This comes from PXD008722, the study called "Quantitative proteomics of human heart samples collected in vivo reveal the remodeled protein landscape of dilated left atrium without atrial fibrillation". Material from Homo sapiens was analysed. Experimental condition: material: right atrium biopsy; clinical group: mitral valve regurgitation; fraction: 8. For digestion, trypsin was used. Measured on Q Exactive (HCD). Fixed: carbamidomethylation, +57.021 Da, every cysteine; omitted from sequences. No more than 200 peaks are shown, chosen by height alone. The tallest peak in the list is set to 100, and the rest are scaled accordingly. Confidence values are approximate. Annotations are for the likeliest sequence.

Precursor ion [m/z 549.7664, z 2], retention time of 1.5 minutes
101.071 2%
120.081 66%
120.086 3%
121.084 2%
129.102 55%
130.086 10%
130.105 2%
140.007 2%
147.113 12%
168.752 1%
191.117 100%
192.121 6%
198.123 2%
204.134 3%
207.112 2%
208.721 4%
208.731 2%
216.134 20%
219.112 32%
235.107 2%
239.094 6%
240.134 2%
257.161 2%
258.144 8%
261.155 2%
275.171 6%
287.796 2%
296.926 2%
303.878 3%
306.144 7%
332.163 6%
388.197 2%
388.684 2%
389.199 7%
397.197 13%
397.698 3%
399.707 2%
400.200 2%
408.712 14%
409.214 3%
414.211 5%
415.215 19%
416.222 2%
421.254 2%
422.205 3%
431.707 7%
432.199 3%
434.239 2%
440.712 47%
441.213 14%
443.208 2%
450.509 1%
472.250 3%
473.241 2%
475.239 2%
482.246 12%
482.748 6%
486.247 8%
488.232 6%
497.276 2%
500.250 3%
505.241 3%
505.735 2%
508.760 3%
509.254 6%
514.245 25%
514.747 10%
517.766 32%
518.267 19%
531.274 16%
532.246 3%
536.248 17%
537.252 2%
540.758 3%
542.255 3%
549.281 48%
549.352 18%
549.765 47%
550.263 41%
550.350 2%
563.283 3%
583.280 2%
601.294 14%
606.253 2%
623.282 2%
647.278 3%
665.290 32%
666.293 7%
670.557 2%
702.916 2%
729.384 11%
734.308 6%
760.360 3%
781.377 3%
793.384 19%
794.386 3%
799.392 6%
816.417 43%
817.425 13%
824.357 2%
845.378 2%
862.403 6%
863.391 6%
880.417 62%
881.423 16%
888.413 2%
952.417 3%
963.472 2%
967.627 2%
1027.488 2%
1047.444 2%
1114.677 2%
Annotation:
147.11,y1
275.17,y2
422.21,y3
536.25,y4
665.29,y5
793.38,y6
397.20,y6++
880.42,y7
440.71,y7++
1027.49,y8
514.25,y8++
219.11,b2
306.14,b3
434.24,b4
563.28,b5
824.36,b7
952.42,b8
129.10,y1-H2O
130.09,y1-NH3
257.16,y2-H2O
258.14,y2-NH3
472.25,y4-CH4SO
601.29,y5-CH4SO
647.28,y5-H2O
729.38,y6-CH4SO
388.68,y6-NH3++
816.42,y7-CH4SO
862.40,y7-H2O
863.39,y7-NH3
408.71,y7-CH4SO++
431.71,y7-H2O++
432.20,y7-NH3++
482.25,y8-CH4SO++
505.24,y8-H2O++
505.74,y8-NH3++
760.36,b7-CH4SO
888.41,b8-CH4SO
191.12,a2
517.77,precursor-CH4SO++
540.76,precursor-H2O++
549.77,precursor++
198.12,int. SK-H2O
207.11,int. FS-CO
216.13,int. SK
235.11,int. FS
101.07,Q immonium
120.08,F immonium
121.08,F immonium isotope
130.11,y1-H2O isotope
192.12,a2 isotope
397.70,y6++ isotope
409.21,y7-CH4SO++ isotope
441.21,y7++ isotope
482.75,y8-CH4SO++ isotope
514.75,y8++ isotope
518.27,precursor-CH4SO++ isotope
537.25,y4 isotope
550.26,precursor++ isotope
666.29,y5 isotope
794.39,y6 isotope
817.43,y7-CH4SO isotope
881.42,y7 isotope
Matches:
1. AFSKENM(+15.99)QK, 99%
Formula: C46H75N13O16S; Calculated mass: 1097.5175 Da; Mass error: +0.6 ppm; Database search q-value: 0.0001; Organism: Homo sapiens